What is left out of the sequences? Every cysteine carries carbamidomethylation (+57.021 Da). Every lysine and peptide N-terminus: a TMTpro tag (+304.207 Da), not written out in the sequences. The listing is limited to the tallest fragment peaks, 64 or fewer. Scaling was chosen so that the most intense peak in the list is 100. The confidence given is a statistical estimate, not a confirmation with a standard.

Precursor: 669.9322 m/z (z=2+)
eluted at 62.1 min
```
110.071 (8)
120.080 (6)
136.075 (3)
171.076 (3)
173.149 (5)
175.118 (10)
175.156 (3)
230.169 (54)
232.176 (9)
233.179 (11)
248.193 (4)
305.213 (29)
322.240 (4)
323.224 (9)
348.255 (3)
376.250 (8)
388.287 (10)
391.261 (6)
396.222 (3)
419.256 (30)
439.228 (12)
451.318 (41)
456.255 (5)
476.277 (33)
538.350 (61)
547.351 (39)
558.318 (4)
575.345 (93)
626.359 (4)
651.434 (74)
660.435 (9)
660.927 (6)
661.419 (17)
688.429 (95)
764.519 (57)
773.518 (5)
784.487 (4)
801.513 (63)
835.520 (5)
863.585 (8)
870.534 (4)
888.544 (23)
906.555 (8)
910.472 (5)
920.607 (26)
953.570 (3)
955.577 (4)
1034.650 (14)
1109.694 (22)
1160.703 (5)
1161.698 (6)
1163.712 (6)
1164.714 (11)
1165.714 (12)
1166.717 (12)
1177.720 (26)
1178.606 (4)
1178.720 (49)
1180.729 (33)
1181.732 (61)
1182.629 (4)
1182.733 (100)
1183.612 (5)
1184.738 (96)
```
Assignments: 451.318: y_1 +K; 538.350: y_2 +S; 651.434: y_3 +L; 764.519: y_4 +I; 863.585: y_5 +V; 920.607: y_6 +G; 419.256: b_1 +N; 476.277: b_2 +G; 575.345: b_3 +V; 688.429: b_4 +I; 801.513: b_5 +L; 888.544: b_6 +S; 558.318: b_3-NH3; 784.487: b_5-NH3; 870.534: b_6-H2O; 391.261: a_1; 547.351: a_3; 660.435: a_4; 773.518: a_5; 660.927: p-H2O++; 661.419: p-NH3++; 305.213: whole tag
Suggested sequence: NGVILSK
Match probability: 99%
Modifications: only the fixed ones
Molecular formula: C48[13C]14H109N11[15N]4O16
Monoisotopic mass: 1337.8528 Da
Intensity explained: 52%
Bond coverage: 6 of 6
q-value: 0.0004
From protein: Transgelin (TAGLN, Q01995)
Residues: 58-64
Taxon: Homo sapiens
Order taken from the database: none

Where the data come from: Taxon: Homo sapiens. The digestion used trypsin. The spectra come from Orbitrap Exploris 480, and fragmentation was by HCD.